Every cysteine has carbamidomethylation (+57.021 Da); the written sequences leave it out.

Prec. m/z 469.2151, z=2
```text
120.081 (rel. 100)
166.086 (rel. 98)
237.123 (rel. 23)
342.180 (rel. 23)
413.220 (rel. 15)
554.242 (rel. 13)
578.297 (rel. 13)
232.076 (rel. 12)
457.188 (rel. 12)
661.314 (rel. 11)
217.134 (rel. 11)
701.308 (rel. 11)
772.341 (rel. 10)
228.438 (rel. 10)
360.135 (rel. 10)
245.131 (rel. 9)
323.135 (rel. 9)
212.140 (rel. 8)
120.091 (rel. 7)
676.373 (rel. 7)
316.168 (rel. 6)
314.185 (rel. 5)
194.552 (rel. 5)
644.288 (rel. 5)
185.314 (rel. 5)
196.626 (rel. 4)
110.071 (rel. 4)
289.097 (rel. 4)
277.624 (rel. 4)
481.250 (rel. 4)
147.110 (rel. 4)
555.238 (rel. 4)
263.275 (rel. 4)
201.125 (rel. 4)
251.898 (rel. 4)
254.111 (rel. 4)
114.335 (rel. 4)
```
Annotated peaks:
y1 +F 166.086
y2 +A 237.123
y4 +PF 481.250
y5 +P 578.297
b2 +AC 232.076
b3 +Q 360.135
b4 +P 457.188
b5 +P 554.242
b6 +F 701.308
b7 +A 772.341
int(PF-CO) 217.134
int(PF) 245.131
int(CQ) 289.097
int(PFA) 316.168
int(PPF) 342.180
int(PPFA) 413.220
imm(F) 120.081
Assignment: ACQPPFAF (98%)
Modified residues: only the fixed ones; Formula: C44H60N10O11S; Monoisotopic mass: 936.4164 Da; Explained intensity: 77%; Bond coverage: 6 of 7; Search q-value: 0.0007; Stretches of unproven order: A1-C2

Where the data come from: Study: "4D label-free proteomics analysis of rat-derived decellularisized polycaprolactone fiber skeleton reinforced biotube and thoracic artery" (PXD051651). Sampled organism(s): Rattus norvegicus. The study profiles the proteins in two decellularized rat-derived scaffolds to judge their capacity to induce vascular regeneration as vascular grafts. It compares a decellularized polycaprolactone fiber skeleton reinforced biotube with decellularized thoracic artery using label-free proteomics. Sample details: material: decellularized polycaprolactone fiber reinforced biotube. The protein sample was treated with trypsin for digestion. The spectra come from Orbitrap Fusion, and fragmentation was by HCD.